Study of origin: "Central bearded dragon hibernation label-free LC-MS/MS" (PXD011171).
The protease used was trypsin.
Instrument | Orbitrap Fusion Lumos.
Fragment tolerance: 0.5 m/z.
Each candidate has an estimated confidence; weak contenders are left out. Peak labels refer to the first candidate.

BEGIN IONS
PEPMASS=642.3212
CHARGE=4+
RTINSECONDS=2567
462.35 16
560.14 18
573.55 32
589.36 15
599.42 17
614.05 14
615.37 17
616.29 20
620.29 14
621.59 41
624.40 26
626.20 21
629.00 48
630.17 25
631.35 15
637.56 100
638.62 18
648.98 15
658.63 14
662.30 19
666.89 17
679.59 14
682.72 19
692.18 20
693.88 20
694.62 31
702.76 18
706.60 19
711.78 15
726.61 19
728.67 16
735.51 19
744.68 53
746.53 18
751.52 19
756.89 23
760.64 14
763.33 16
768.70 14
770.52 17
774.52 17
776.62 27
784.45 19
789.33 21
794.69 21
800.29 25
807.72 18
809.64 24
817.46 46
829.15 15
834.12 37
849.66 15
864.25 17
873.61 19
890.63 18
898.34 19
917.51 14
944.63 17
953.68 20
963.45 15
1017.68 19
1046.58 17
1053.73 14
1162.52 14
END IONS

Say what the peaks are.
817.46,y7
1046.58,y9 +TK
573.55,y10^2 +V
637.56,y11^2 +Q
693.88,y12^2 +I
744.68,y13^2 +T
1017.68,y17^2
462.35,b4
662.30,b6 +AE
1162.52,b10-H2O

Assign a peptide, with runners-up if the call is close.
ALYNAEC[Carbamidomethyl]QETIQVTKPC[Carbamidomethyl]SPKTK, 0.99

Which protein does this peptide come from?
Midkine (MDK, A0A6J0U8C4), residues 109 to 130.

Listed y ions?
y7, y9, y10, y11, y12, y13 and y17.

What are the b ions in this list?
b4 and b6.